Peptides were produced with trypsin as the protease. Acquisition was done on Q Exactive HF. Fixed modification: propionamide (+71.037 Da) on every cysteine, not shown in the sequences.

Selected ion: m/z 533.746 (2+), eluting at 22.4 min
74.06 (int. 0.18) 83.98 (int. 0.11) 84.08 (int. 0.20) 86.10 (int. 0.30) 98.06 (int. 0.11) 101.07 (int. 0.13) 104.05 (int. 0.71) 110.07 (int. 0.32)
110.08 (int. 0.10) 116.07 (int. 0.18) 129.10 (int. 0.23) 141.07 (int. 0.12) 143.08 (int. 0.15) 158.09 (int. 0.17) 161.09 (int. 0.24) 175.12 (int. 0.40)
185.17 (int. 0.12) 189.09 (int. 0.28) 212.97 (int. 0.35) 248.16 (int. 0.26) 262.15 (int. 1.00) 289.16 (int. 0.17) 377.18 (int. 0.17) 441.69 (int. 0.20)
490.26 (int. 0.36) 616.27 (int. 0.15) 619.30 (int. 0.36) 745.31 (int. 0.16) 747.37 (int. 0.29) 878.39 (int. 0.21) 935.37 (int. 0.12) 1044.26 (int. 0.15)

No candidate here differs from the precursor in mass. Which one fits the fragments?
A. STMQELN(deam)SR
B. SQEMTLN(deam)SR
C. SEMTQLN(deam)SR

Which one? A, STMQELN(deam)SR.

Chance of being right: 99%
Ions assigned: 175.12 y_1 | 262.15 y_2 | 377.18 y_3 | 490.26 y_4 | 619.30 y_5 | 747.37 y_6 | 878.39 y_7 | 189.09 b_2 | 158.09 y_1-NH3 | 161.09 a_2 | 74.06 imm(T) | 86.10 imm(L/I) | 101.07 imm(Q) | 104.05 imm(M)